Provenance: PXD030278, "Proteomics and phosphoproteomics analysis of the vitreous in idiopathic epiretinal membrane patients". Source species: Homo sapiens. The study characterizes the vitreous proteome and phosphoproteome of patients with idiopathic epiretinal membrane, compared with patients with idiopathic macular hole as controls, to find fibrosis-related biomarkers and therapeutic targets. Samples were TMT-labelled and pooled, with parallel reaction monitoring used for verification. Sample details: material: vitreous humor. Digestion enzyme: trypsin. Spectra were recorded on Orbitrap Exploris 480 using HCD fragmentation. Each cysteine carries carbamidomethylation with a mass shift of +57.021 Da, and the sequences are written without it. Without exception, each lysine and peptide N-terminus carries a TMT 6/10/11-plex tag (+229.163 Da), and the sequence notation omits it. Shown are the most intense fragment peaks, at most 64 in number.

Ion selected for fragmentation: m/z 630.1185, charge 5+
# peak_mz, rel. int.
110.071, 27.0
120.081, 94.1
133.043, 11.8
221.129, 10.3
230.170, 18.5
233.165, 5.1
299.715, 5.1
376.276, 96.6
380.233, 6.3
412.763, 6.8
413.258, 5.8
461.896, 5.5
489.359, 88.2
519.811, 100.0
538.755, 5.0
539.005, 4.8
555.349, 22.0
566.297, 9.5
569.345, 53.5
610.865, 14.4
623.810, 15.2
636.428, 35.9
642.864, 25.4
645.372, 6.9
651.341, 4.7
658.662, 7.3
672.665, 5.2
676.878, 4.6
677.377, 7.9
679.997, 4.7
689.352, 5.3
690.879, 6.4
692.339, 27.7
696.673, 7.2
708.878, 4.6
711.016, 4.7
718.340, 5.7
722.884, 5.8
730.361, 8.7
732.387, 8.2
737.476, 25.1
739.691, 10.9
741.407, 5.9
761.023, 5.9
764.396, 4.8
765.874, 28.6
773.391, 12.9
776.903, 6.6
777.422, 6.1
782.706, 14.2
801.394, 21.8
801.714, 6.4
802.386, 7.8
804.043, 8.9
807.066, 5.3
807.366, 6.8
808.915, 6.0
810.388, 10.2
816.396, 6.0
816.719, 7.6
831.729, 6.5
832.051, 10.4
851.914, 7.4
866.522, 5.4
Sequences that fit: {"LVRPEVDVM[Oxidation]CTAFHDNEETFLK and a sodium ion in place of a proton (+21.982 Da), position not fixed by the fragments": 0.90}
Protein's organism: Homo sapiens | Measured neutral mass: 3145.556 Da
Assignments: H immonium at 110.071, F immonium at 120.081, C(cam) immonium at 133.043, intact tag at 230.170, b3^2+ at 299.715, y1 at 376.276, b5^2+ at 412.763, y9^3+ at 461.896, y2 at 489.359, b7^2+ at 519.811, y7^2+ at 566.297, b8^2+ at 569.345, y8^2+ at 623.810, y3 at 636.428, b9^2+ at 642.864, b15^3+ at 672.665, y9^2+ at 692.339, b10^2+ at 722.884, y4 at 737.476, b17^3+ at 761.023, b11-H2O^2+ at 764.396, y10^2+ at 765.874, y11^2+ at 801.394, b18^3+ at 804.043, b12^2+ at 808.915, y12^2+ at 851.914, y5 at 866.522